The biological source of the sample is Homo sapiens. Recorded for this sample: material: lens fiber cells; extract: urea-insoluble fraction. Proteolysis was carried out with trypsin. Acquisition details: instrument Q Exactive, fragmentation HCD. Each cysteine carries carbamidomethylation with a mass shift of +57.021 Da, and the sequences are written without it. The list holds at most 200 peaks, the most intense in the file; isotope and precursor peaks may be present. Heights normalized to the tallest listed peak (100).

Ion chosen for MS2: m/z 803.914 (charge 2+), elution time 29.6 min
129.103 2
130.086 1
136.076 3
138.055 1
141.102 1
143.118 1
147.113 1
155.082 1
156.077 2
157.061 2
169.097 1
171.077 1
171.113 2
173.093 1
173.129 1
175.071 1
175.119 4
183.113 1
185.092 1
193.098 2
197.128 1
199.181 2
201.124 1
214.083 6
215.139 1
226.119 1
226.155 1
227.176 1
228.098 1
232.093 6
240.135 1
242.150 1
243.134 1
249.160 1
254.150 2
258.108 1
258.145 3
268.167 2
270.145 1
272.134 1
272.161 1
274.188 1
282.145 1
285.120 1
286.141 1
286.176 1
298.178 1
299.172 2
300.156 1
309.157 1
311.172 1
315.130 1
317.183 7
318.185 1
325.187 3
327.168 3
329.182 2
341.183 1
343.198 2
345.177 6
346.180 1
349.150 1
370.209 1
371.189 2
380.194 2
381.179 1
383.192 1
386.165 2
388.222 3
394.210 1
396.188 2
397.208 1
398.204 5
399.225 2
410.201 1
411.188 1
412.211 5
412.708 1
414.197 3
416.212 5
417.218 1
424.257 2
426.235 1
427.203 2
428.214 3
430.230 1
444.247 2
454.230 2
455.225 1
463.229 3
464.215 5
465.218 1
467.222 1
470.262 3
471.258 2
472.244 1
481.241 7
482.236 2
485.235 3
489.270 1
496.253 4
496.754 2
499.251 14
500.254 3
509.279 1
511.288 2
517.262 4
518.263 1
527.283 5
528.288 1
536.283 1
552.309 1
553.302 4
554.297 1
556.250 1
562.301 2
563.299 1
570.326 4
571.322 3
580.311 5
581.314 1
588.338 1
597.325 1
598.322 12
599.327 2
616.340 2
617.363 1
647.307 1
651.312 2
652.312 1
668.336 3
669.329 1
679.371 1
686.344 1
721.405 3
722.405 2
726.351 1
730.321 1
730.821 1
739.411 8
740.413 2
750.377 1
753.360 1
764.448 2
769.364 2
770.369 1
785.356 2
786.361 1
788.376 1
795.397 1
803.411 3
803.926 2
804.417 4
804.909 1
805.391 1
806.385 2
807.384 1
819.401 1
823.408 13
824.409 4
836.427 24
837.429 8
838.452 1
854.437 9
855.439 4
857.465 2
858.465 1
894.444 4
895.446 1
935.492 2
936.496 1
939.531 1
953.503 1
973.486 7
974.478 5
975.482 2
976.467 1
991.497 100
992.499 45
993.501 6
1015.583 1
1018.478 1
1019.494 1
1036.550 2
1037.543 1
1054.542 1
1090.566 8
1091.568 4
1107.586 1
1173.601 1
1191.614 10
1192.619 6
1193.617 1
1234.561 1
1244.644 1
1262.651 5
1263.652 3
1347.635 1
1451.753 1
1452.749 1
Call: SSGLATVPAPGLERDH - 99%
Modified residues: none
Monoisotopic mass: 1605.8111 Da
Cleavages seen: 13 of 15
Protein: Phakinin (BFSP2, Q13515)
Position in protein: 90-105
Protein's organism: Homo sapiens
Cleavage: one end was not made by the enzyme
Residues the ladder does not order: R14-D15
Assignments: 991.497 (y9) | 992.499 (y9 iso1) | 499.251 (b6-H2O) | 823.408 (y7) | 598.322 (b7-H2O) | 1191.614 (y11) | 1090.566 (y10) | 973.486 (y9-H2O) | 317.183 (a4) | 214.083 (b3-H2O) | 345.177 (b4) | 1192.619 (y11 iso1) | 232.093 (b3) | 993.501 (y9 iso2) | 1262.651 (y12) | 974.478 (y9-NH3) | 416.212 (b5) | 398.204 (b5-H2O) | 517.262 (b6) | 824.409 (y7 iso1) | 496.253 (y9 2+) | 1091.568 (y10 iso1) | 894.444 (y8) | 1263.652 (y12 iso1) | 500.254 (b6-H2O iso1) | 668.336 (internal PGLERD) | 327.168 (b4-H2O) | 258.145 (internal SGL) | 388.222 (a5) | 329.182 (internal SGLA) | 599.327 (b7-H2O iso1) | 427.203 (y3) | 806.385 (y7-NH3) | 254.150 (internal ATV-H2O) | 343.198 (internal GLAT) | 268.167 (internal VPA) | 156.077 (y1) | 496.754 (y9 2+ iso1) | 157.061 (b2-H2O) | 975.482 (y9-NH3 iso1) | 171.113 (internal GL) | 298.178 (internal TVP) | 143.118 (internal GL-CO) | 282.145 (internal GLE-H2O) | 173.129 (internal TV-CO) | 169.097 (internal PA) | 173.093 (internal AT) | 895.446 (y8 iso1) | 669.329 (y5) | 518.263 (b6 iso1) | 155.082 (internal PG) | 489.270 (a6) | 242.150 (internal GLA) | 201.124 (internal TV) | 726.351 (y6) | 1193.617 (y11 iso2) | 197.128 (internal VP) | 240.135 (internal SGL-H2O) | 243.134 (internal LE) | 556.250 (y4) | 175.071 (b2) | 141.102 (internal PA-CO) | 318.185 (a4 iso1) | 300.156 (internal GLE) | 1244.644 (y12-H2O) | 1173.601 (y11-H2O) | 272.161 (internal ATV) | 397.208 (internal PGLE) | 272.134 (internal RD) | 346.180 (b4 iso1) | 807.384 (y7-NH3 iso1) | 183.113 (internal TV-H2O) | 417.218 (b5 iso1) | 1452.749 (b15 iso1) | 679.371 (y13-H2O 2+) | 795.397 (precursor-NH3 2+) | 1451.753 (b15) | 226.119 (internal APG) | 215.139 (internal LE-CO) | 286.176 (internal LAT)